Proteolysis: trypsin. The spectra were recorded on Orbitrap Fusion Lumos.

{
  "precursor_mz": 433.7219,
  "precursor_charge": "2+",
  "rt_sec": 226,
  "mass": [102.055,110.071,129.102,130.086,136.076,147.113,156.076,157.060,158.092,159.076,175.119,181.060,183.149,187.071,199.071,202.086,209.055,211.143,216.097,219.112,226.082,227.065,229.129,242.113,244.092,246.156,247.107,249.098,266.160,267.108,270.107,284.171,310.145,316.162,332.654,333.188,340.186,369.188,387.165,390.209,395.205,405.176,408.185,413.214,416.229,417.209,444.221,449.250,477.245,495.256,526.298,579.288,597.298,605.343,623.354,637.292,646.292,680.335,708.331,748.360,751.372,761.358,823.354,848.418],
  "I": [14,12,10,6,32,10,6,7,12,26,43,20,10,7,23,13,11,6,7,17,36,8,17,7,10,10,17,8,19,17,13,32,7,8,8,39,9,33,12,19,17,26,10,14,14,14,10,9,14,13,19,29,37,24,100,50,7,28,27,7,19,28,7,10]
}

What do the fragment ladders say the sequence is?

The precursor appears at m/z 433.7219 with charge 2+; its neutral mass is 865.429 Da.

From a start of water plus a proton (19.018), the y ions read from the C-terminal end:
y1 147.113: +128.095 = K
y2 284.171: +137.058 = H
y3 413.214: +129.043 = E
y4 526.298: +113.084 = L/I
y5 623.354: +97.056 = P
Going from the last y ion to the whole peptide (MH+): 243.08 = a gap consistent with D + Q, or E + N, or G + W

Partial sequence: <243.08>PLEHK. L stands for leucine or isoleucine, which have the same mass.

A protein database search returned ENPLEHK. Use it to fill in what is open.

243.08 Da is EN, whose residues add up to 243.086.
Calculated mass 865.429 Da; observed 865.429 Da.

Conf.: 0.98
Explained peaks: 147.113: y1+ | 284.171: y2+ | 413.214: y3+ | 526.298: y4+ | 623.354: y5+ | 244.092: b2+ | 129.102: y1-H2O+ | 130.086: y1-NH3+ | 266.160: y2-H2O+ | 395.205: y3-H2O+ | 605.343: y5-H2O+ | 226.082: b2-H2O+ | 227.065: b2-NH3+ | 102.055: a1+ | 216.097: a2+ | 340.186: PLE internal | 477.245: PLEH internal | 110.071: imm H